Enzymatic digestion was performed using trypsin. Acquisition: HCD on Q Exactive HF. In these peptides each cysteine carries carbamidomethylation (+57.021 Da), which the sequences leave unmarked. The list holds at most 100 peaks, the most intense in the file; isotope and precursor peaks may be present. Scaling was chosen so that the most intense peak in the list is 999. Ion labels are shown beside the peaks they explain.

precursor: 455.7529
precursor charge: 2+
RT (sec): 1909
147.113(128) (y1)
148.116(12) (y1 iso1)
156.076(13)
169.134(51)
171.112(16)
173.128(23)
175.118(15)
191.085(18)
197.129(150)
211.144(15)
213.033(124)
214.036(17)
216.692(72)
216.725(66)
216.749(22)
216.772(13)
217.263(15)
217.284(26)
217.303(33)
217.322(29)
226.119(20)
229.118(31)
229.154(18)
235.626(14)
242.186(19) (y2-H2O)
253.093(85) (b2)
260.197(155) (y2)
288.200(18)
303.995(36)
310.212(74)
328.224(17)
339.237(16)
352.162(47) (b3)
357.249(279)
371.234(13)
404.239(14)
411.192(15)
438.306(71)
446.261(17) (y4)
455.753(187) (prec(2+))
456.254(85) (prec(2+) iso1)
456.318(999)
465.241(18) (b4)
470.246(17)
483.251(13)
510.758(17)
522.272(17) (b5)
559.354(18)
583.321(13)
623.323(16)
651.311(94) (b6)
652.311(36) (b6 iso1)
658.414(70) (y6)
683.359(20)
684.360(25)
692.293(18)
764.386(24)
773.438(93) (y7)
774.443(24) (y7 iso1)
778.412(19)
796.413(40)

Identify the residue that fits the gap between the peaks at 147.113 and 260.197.
The step is 113.084; leucine or isoleucine (L/I) has residue mass 113.084 and matches it.

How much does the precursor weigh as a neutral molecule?
Take the m/z, subtract 1.00728, multiply what remains by 2, and you get 909.491 Da.

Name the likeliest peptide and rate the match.
HDVIGEIK
How sure: 0.99

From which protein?
Synaptotagmin Va (syt5a, A0A8M1NEH4), residues 225 to 232.

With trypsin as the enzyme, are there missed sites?
No, none.